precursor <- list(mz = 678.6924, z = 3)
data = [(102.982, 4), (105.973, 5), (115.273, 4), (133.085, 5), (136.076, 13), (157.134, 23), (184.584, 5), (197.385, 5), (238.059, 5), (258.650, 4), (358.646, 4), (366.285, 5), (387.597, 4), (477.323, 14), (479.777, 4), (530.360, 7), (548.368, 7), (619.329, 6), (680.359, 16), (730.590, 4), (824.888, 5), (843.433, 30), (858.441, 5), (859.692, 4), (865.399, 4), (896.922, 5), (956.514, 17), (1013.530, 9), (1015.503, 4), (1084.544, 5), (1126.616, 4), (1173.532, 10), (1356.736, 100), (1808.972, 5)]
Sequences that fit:
#1 [+229.1629]-LC[+71.0371]YYIGATDDAATK[+229.1629] - high, 90%
PTMs: a TMT 6/10/11-plex tag on the N-terminus, propionamide on C2 and a TMT 6/10/11-plex tag on K14; Formula: C85[13C]8H146N18[15N]2O28S; Taxon: Mus musculus; Measured neutral mass: 2033.055 Da
Peaks accounted for: y2 477.32, y3 548.37, b3 680.36, b4 843.43, b5 956.51, b6 1013.53, y3-H2O 530.36, immonium Y 136.08

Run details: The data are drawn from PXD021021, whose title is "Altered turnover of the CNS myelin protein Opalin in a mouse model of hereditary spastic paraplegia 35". The origin of the sample is Mus musculus. The sample: material: brain myelin; mixed conditions: wild type and FA2H knockout at 6, 13 and 17 months. Digestion protease: trypsin. MS instrument: LTQ Orbitrap Velos. Where isotope peaks gave a fragment's charge, it was converted to its singly charged m/z.